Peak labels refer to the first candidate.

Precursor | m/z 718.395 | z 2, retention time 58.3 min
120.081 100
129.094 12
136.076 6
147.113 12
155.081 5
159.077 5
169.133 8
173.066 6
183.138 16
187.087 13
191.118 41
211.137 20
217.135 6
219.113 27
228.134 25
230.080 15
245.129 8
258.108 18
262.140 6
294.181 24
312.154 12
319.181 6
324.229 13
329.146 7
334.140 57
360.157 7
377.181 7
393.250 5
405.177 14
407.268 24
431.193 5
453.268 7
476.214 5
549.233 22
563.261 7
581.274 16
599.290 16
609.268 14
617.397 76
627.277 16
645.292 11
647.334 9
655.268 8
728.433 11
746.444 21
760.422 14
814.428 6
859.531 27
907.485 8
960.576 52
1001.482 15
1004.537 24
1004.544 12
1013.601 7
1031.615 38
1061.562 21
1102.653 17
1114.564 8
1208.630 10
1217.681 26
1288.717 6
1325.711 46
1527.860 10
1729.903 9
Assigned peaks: {"147.11": "y1", "294.18": "y2", "407.27": "y3", "617.40": "y5", "746.44": "y6", "859.53": "y7", "960.58": "y8", "1031.62": "y9", "1102.65": "y10", "1217.68": "y11", "1288.72": "y12", "219.11": "b2", "334.14": "b3", "405.18": "b4", "476.21": "b5", "728.43": "y6-H2O", "1013.60": "y9-H2O", "191.12": "a2", "377.18": "a4", "258.11": "int ADA", "324.23": "int PII", "329.15": "int ADAA", "453.27": "int LEPI", "120.08": "imm. F"}
Assignment: FADAATLEPIIFK
Confidence in the match: 99%
Modified residues: none; Formula: C69H106N14O19; Monoisotopic mass: 1434.7759 Da; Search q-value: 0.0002; Precursor neutral mass: 1434.775 Da; Residues the ladder does not order: P9-I10

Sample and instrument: Digestion enzyme: trypsin.